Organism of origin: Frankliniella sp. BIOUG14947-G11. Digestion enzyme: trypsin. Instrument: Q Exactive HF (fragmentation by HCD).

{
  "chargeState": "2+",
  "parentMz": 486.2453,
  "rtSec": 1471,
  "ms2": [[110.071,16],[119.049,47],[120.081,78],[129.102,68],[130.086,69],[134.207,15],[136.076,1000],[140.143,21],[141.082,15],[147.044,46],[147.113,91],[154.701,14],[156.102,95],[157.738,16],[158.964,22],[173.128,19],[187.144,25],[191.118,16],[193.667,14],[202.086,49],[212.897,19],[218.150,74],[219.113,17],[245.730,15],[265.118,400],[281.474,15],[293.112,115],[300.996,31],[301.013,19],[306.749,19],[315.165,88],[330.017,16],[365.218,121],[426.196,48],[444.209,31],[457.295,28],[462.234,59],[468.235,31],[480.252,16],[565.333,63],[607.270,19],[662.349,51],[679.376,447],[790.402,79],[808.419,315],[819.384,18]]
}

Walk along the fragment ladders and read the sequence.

Precursor record: m/z 486.2453 | charge 2+ | neutral mass 970.476 Da.

Take water plus a proton (19.018) as the start and read the y series from the C-terminus:
y1 147.113: +128.095 = K
y2 218.150: +71.037 = A
y3 365.218: +147.068 = F
y 565.333: +200.115 = a gap, perhaps L/I + S, or T + V
y 679.376: +114.043 = N
y 808.419: +129.043 = E
Taking the last y ion from MH+ leaves 163.06 = Y

Take a proton (1.007) as the start and read the b series from the N-terminus:
b2 293.112: +292.105 = a gap, perhaps E + Y
b4 607.270: +314.158 = a gap, perhaps K + W
Mass difference, last b ion to MH+ minus H2O: 346.20 = a gap that this step does not resolve

Sequence with mass gaps: YEN<gap 200.115>FAK.

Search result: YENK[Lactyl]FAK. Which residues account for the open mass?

The gap of 200.115 is K[Lactyl], calculated 200.116.
Calculated mass 970.476 Da; observed 970.476 Da.

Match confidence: fairly confident
Fragment annotation: y1 +K 147.11, y2 +A 218.15, y3 +F 365.22, y4 +K[Lactyl] 565.33, y5 +N 679.38, y6 +E 808.42, b2 +YE 293.11, b4 +NK[Lactyl] 607.27, y1-H2O 129.10, y1-NH3 130.09, y5-NH3 662.35, y6-H2O 790.40, a2 265.12, internal FA-CO 191.12, internal FA 219.11, internal NK[Lactyl] 315.17, internal ENK[Lactyl]-H2O 426.20, internal ENK[Lactyl] 444.21, internal NK[Lactyl]F 462.23, F immonium 120.08, Y immonium 136.08